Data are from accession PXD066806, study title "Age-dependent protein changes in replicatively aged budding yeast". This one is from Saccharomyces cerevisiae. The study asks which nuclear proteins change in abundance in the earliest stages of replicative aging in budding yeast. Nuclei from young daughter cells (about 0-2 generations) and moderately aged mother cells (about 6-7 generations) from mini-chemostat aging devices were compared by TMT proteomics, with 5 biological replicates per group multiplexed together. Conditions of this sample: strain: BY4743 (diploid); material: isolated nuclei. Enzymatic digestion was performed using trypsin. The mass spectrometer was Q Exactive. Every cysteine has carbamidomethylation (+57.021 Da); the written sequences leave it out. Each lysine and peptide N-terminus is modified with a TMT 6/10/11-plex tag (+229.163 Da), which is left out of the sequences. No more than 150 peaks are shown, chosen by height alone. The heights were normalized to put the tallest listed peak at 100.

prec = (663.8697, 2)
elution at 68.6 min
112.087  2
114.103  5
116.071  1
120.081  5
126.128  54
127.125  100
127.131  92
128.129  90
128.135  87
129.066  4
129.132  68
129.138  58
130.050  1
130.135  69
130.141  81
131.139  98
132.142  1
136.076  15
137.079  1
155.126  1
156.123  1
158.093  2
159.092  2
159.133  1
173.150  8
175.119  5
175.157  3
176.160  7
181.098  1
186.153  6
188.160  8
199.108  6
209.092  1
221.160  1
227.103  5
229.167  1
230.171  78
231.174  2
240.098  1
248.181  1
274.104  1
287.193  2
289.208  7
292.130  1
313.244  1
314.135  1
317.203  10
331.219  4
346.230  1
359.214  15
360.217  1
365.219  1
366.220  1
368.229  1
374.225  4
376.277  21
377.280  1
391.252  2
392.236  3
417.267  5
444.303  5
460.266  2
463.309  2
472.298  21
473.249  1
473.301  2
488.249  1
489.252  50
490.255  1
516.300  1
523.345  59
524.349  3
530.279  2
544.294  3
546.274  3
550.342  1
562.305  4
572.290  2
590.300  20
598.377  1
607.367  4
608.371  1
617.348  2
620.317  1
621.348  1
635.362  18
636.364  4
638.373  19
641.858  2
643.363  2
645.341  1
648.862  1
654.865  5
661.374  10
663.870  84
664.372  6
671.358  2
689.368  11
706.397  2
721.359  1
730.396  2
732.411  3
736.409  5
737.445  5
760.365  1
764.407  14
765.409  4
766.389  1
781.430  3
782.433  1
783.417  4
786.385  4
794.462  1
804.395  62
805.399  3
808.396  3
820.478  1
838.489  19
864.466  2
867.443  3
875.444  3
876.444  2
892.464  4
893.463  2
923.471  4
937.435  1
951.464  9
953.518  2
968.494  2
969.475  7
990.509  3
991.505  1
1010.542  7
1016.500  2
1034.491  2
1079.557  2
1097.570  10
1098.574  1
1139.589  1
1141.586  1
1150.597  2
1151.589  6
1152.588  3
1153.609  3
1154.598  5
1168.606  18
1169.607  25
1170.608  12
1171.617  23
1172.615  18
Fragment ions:
120.081 imm F
126.128 reporter ion
127.125 reporter ion
127.131 reporter ion
128.129 reporter ion
128.135 reporter ion
129.132 reporter ion
129.138 reporter ion
130.135 reporter ion
130.141 reporter ion
131.139 reporter ion
132.142 reporter ion iso1
230.171 cleaved tag
231.174 cleaved tag iso1
274.104 GDT internal
289.208 a1
317.203 b1
346.230 a2
374.225 b2
376.277 y1
377.280 y1 iso1
489.252 b3
490.255 b3 iso1
523.345 y2
524.349 y2 iso1
562.305 a4
572.290 b4-18
590.300 b4
621.348 y3-17
638.373 y3
654.865 precursor-18^2
661.374 a5
663.870 precursor^2
664.372 precursor^2 iso1
671.358 b5-18
689.368 b5
737.445 y4
786.385 b6-18
804.395 b6
805.399 b6 iso1
820.478 y5-18
838.489 y5
923.471 a7
951.464 b7
953.518 y6
1010.542 y7
Proposed peptide: SGDTVDFK (confidence 0.99)
Chemical formula: C53[13C]8H97N11[15N]2O19 | Bonds covered: 7 of 7 | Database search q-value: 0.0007 | Order taken from the database: none